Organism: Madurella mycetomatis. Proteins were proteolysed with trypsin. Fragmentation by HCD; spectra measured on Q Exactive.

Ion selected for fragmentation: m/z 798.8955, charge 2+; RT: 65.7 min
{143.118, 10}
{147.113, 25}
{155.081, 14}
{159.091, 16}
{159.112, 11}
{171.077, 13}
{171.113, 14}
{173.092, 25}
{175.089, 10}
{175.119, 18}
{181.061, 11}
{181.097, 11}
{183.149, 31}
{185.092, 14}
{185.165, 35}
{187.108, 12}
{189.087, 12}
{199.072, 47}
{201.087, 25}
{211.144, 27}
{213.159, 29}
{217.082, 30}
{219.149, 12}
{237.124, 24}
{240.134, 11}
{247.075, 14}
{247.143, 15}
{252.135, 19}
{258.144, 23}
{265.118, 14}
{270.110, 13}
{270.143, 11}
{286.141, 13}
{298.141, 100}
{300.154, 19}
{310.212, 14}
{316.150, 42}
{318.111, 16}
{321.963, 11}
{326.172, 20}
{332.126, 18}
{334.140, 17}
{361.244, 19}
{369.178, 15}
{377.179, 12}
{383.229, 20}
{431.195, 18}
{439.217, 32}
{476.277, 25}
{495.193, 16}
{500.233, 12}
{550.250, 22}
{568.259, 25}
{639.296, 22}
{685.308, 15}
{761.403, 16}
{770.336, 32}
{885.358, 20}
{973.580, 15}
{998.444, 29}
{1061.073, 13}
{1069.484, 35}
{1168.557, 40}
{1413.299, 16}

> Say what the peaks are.
y(1) +K (147.113), y(3) +YE (439.217), y(4) +E (568.259), y(5) +A (639.296), y(6) +M (770.336), y(7) +D (885.358), y(8) +L (998.444), y(9) +A (1069.484), y(10) +V (1168.557), b(2) +ES (217.082), b(3) +V (316.150), y(2)-H2O (258.144), y(4)-H2O (550.250), b(2)-H2O (199.072), b(3)-H2O (298.141), a(2) (189.087), int VA-CO (143.118), int SV-CO (159.112), int VA (171.113), int AE-CO (173.092), int VI-CO (185.165), int SV (187.108), int AE (201.087), int VI (213.159), int DM (247.075), int ALD (300.154), int DMA (318.111), int MAE (332.126), int ALDM (431.195), int MAEY (495.193)

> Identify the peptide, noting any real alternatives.
ESVIVALDMAEYEK (99%)